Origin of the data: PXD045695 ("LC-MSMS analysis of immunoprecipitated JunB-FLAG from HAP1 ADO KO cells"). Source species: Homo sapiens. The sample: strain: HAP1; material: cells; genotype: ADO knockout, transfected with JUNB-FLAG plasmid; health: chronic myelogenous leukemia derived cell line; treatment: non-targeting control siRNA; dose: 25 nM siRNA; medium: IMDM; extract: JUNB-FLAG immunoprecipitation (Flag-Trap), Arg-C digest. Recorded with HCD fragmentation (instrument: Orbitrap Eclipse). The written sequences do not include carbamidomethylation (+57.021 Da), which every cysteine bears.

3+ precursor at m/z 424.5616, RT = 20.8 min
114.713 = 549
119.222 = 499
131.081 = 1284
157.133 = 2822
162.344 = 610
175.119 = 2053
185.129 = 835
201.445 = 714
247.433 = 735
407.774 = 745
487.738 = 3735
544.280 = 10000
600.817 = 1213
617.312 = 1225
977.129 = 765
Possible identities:
- ALLQGEREAER [0.90]
Modifications: none
Formula: C52H90N18O19
Theoretical neutral mass: 1270.6630 Da
Intensity explained: 74%
Cleavages seen: 4 of 10
Protein match: Pleckstrin homology-like domain family B member 1 (PHLDB1, Q86UU1)
Position in protein: 753-763
Species: Homo sapiens
Order taken from the database: Q4-E10
Marked peaks:
157.133 a2
175.119 y1
185.129 b2
487.738 y8^2+
544.280 y9^2+
600.817 y10^2+